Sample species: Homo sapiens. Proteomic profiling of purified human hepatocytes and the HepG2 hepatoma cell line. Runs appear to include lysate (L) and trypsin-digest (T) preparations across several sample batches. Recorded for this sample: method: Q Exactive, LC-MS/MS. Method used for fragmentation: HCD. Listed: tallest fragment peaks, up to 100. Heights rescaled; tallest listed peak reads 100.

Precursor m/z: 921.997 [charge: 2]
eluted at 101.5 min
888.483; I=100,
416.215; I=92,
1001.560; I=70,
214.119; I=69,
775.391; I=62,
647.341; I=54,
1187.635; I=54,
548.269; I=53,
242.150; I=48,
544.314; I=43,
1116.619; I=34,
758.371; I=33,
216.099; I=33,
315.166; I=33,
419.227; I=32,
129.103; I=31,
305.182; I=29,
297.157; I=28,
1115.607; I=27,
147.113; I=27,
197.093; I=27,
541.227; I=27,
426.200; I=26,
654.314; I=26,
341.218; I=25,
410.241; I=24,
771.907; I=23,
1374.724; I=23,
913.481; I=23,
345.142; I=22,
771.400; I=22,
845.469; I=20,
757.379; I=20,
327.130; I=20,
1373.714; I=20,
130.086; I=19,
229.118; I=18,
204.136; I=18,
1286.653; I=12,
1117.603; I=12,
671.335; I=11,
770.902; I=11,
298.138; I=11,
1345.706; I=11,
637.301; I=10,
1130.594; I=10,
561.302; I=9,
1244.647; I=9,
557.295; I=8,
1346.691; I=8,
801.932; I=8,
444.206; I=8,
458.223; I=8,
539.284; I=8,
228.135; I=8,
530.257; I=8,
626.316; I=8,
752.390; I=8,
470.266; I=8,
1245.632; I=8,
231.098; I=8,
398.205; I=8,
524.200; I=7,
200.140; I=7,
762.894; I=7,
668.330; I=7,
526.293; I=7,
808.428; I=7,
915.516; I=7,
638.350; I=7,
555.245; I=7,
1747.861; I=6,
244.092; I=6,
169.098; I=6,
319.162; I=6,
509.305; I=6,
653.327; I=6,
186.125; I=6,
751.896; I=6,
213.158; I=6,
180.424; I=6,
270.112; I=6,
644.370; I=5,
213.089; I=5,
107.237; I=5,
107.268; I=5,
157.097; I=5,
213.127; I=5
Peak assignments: 129.103: a1 | 130.086: y1-NH3 | 147.113: y1 | 157.097: b1 | 186.125: y2-H2O | 204.136: y2 | 297.157: internal VNT-H2O | 305.182: y3 | 315.166: internal VNT | 327.130: internal NTE-H2O | 341.218: internal NLL | 345.142: internal NTE | 419.227: y4 | 458.223: internal TENL | 470.266: internal ENLL | 526.293: b9-NH3++ | 530.257: y5-H2O | 548.269: y5 | 647.341: y6 | 757.379: y7-H2O | 758.371: y7-NH3 | 770.902: y14-H2O++ | 771.400: y14-NH3++ | 771.907: y14-NH3++ isotope | 775.391: y7 | 888.483: y8 | 913.481: parent-NH3++ | 1001.560: y9 | 1115.607: y10 | 1116.619: y10 isotope | 1244.647: y11 | 1345.706: y12
Putative peptide: [Carbamyl]-LKVNTENLLQVENTGK
Reliability: likely
Close rivals: LK[Carbamyl]VNTENLLQVENTGK [unlikely]
Precursor neutral mass: 1841.979 Da